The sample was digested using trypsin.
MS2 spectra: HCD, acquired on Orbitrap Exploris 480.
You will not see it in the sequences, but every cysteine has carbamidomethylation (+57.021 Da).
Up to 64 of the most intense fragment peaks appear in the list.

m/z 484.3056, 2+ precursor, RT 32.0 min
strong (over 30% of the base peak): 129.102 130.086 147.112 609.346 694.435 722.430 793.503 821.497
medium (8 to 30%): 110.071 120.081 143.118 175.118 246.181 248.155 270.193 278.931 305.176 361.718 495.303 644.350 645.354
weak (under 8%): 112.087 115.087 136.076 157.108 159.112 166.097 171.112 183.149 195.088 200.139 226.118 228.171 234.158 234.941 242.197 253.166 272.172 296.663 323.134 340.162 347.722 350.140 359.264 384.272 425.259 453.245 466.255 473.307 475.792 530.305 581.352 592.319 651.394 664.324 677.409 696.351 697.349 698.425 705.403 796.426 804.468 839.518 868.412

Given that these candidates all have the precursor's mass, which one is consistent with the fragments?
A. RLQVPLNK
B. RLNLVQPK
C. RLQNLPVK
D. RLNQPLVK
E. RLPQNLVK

E

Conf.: confident, 99%
Ion assignments: 147.11 y(1), 246.18 y(2), 359.26 y(3), 473.31 y(4), 698.43 y(6), 270.19 b(2), 495.30 b(4), 248.16 b(4)++, 609.35 b(5), 305.18 b(5)++, 722.43 b(6), 361.72 b(6)++, 821.50 b(7), 129.10 y(1)-H2O, 130.09 y(1)-NH3, 228.17 y(2)-H2O, 253.17 b(2)-NH3, 592.32 b(5)-NH3, 296.66 b(5)-NH3++, 705.40 b(6)-NH3, 804.47 b(7)-NH3, 242.20 a(2), 581.35 a(5), 694.44 a(6), 793.50 a(7), 475.79 precursor-NH3++, 226.12 PQ internal, 340.16 PQN internal, 453.25 LPQN internal, 112.09 Imm-R-NH3